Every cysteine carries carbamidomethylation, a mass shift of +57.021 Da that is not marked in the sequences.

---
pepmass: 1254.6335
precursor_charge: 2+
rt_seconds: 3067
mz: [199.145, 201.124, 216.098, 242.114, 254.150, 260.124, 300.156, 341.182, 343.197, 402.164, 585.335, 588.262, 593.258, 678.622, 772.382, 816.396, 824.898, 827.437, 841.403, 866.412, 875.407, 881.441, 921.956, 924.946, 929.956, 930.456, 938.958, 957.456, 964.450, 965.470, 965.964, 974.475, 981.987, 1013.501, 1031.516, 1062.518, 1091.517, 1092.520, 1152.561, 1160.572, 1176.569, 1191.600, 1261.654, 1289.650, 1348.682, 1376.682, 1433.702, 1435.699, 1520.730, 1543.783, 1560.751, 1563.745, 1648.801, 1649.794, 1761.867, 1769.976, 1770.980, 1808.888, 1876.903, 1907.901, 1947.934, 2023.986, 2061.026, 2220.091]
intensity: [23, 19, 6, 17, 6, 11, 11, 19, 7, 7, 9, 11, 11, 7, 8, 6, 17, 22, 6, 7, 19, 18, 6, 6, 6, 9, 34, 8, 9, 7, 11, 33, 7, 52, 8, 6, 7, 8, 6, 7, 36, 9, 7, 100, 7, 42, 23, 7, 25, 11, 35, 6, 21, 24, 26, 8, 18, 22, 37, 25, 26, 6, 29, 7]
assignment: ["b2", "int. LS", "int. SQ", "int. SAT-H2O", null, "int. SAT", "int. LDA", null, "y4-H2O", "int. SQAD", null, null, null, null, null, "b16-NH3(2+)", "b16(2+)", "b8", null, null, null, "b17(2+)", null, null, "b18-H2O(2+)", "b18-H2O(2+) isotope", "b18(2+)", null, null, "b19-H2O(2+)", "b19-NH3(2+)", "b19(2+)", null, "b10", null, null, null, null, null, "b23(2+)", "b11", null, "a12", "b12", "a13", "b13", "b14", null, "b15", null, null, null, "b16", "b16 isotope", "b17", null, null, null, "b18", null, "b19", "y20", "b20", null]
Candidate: VVSQADARGEYLSGSQLDALSATVA
Conf.: near certain
PTMs: none; Molecular formula: C106H174N30O40; Explained intensity: 69%; Backbone bonds with an ion: 15 of 24; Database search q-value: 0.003; From protein: C-phycocyanin beta subunit (cpcB, Q54714); Location: 8-32; Species: Synechocystis sp.; Peptide ends: one end was not made by the enzyme

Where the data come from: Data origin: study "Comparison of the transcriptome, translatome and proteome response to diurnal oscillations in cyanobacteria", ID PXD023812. Organism(s): Synechocystis sp. PCC 6803 substr. GT-I. Conditions of this sample: strain: PCC 6803 substrain GT-I; material: cells; medium: BG-11; setting: turbidostat photobioreactor, artificial day-night light regime, 7% CO2. The digest was prepared with trypsin. Run on Q Exactive HF, fragmented with HCD.